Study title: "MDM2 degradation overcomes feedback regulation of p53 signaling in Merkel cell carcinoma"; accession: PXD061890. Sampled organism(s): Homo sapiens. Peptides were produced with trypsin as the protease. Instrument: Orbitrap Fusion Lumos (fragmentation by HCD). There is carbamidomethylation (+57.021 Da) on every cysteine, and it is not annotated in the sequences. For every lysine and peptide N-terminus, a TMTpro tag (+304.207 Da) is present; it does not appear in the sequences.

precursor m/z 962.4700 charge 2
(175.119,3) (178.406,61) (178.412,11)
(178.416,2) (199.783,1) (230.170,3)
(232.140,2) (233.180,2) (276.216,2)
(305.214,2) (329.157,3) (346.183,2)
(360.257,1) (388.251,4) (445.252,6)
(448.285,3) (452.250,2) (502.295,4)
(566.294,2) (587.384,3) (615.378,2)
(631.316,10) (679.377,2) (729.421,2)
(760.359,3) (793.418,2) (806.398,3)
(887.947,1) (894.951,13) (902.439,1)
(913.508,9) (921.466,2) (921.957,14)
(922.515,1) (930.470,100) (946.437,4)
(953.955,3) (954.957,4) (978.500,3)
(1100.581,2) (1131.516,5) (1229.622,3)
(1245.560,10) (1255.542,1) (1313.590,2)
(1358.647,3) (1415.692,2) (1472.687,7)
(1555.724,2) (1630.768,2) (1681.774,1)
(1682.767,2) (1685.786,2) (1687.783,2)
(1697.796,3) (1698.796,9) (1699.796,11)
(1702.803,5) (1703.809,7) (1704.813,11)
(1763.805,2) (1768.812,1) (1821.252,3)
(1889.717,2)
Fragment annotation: 175.119 -> y1 | 232.140 -> y2 | 305.214 -> whole tag | 329.157 -> y3-NH3 | 346.183 -> y3 | 445.252 -> y4 | 452.250 -> b1 | 502.295 -> b2-CH4SO | 566.294 -> b2 | 615.378 -> b3-CH4SO | 631.316 -> y6 | 679.377 -> b3 | 729.421 -> b4-CH4SO | 760.359 -> y7 | 793.418 -> b4 | 930.470 -> p-CH4SO²⁺ | 946.437 -> y8 | 953.955 -> p-NH3²⁺ | 978.500 -> b6 | 1100.581 -> b7-CH4SO | 1131.516 -> y10 | 1229.622 -> b8-CH4SO | 1245.560 -> y11 | 1358.647 -> y12 | 1415.692 -> b10-CH4SO | 1472.687 -> y13
Possible identities: {"M(ox)NINGQWEGEVNGR": "99%"}
PTMs: oxidation on M1
Chemical formula: C74[13C]7H127N23[15N]2O27S
Error: +1.3 ppm
Cleavages seen: 11 of 13
From protein: Crk-like protein (CRKL, P46109)
Species: Homo sapiens
Precursor neutral mass: 1922.925 Da